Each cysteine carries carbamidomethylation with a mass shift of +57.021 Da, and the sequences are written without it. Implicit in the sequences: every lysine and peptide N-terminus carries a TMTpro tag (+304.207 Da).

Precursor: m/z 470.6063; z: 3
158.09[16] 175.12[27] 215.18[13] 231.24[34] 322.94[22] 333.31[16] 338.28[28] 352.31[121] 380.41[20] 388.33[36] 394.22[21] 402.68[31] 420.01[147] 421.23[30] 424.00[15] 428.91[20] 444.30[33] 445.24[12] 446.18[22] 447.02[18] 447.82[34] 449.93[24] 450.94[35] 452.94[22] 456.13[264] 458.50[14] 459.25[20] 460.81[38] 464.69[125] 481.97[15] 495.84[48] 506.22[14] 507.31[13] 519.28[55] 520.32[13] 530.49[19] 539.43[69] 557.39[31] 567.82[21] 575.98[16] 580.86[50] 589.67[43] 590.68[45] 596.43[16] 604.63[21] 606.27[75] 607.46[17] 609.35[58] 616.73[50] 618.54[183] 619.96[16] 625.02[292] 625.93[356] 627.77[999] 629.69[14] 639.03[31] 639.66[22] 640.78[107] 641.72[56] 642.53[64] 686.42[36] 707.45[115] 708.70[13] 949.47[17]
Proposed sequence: RLETSVSTGR
Assignment confidence: 99%
Formula: C52[13C]7H105N17[15N]2O20
Bond coverage: 7 of 9
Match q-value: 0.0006
Taxon: Mus musculus
Precursor neutral mass: 1408.797 Da
Fragment matches: [(175.12, "y1"), (420.01, "y4"), (519.28, "y5"), (606.27, "y6"), (707.45, "y7"), (231.24, "b1^2"), (352.31, "b3^2"), (446.18, "b5^2"), (495.84, "b6^2"), (539.43, "b7^2"), (618.54, "b9^2"), (557.39, "b2-NH3"), (686.42, "b3-NH3"), (464.69, "parent-H2O^3"), (520.32, "y5 13C"), (607.46, "y6 13C")]

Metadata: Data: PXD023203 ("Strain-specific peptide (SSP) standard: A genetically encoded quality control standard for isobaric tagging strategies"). The sample was taken from Mus musculus. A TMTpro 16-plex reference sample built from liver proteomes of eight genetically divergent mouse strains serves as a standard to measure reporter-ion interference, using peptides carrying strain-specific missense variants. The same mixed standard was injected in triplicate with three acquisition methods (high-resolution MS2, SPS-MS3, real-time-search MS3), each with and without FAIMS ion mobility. Experimental condition: material: liver; mixed channels: liver from 8 mouse strains (129S1/SvImJ, A/J, C57BL/6J, CAST/EiJ, NOD/ShiLtJ, NZO/HlLtJ, PWK/PhJ, WSB/EiJ). Digestion enzyme: trypsin. For these measurements the instrument was Orbitrap Eclipse and fragmentation was done by CID. Fragment m/z values are accurate only to about 0.5.